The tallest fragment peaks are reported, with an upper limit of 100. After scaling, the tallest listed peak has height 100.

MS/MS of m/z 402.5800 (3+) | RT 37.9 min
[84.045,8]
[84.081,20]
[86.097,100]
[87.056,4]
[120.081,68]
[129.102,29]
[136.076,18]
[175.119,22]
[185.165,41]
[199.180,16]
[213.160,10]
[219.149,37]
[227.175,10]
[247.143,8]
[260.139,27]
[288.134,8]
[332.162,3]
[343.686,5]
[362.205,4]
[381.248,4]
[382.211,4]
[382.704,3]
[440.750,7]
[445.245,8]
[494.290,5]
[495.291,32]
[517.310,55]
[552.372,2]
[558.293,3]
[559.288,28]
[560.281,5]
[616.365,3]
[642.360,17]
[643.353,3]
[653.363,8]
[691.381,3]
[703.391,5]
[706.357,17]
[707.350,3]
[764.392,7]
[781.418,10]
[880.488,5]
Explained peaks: 84.05: imm. Q-17 | 84.08: imm. K-17 | 86.10: imm. L/I | 129.10: y(1)-18 | 136.08: imm. Y | 185.17: a(2) | 213.16: b(2) | 362.21: y(4) | 382.21: y(7)-18^2 | 382.70: y(7)-17^2 | 440.75: y(8)^2 | 653.36: y(6) | 764.39: y(7)-17 | 781.42: y(7) | 880.49: y(8)
Possible sequences:
* VLLVQYKGTGK [0.99]
Molecular formula: C56H96N14O15
Bond coverage: 5 of 10
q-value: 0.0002
Protein match: Serine/threonine-protein kinase N3 (Pkn3, Q8K045)
Organism: Mus musculus
Precursor neutral mass: 1204.718 Da
Order not shown by the fragments: V1-L2, Y6-K7, G8-K11

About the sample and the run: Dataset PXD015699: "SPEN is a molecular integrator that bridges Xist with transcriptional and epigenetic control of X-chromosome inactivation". Source species: Mus musculus. Sample conditions: material: nuclear extract; extract: GFP-trap immunoprecipitate. Proteins were proteolysed with trypsin. Spectra were recorded on Q Exactive HF-X using HCD fragmentation.